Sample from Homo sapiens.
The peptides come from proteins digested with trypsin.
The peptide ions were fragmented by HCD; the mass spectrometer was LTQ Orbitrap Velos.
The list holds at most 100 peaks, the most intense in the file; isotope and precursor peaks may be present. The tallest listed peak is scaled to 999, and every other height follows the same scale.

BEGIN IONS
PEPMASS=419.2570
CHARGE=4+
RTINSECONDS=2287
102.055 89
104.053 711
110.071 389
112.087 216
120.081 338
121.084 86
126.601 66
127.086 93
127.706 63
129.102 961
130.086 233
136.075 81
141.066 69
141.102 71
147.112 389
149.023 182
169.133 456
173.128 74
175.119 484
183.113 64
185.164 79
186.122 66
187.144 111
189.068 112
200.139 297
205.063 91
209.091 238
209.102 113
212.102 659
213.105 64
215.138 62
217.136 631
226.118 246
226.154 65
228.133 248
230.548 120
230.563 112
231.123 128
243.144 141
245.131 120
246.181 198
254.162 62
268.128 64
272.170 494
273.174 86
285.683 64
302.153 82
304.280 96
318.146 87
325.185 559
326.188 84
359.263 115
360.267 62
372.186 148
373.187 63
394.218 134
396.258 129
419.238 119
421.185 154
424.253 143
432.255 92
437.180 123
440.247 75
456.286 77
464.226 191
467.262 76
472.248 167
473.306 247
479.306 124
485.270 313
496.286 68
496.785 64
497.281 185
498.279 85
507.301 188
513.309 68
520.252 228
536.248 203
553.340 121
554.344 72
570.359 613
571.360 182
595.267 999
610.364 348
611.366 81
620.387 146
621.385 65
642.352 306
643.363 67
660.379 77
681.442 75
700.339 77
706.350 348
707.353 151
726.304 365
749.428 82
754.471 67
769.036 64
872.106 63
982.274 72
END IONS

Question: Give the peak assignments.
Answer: 147.112 is y(1) | 246.181 is y(2) | 359.263 is y(3) | 473.306 is y(4) | 570.359 is y(5) | 285.683 is y(5)++ | 243.144 is b(2) | 372.186 is b(3) | 485.270 is b(4) | 496.286 is b(9)++ | 129.102 is y(1)-H2O | 130.086 is y(1)-NH3 | 226.118 is b(2)-NH3 | 467.262 is b(4)-H2O | 102.055 is imm E | 110.071 is imm H | 360.267 is y(3) 13C | 373.187 is b(3) 13C | 496.785 is b(9)++ 13C | 571.360 is y(5) 13C

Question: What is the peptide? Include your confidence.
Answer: NKELIGKHAIPNLVK
Reliability: almost certain

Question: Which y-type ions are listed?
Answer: y1, y2, y3, y4 and y5.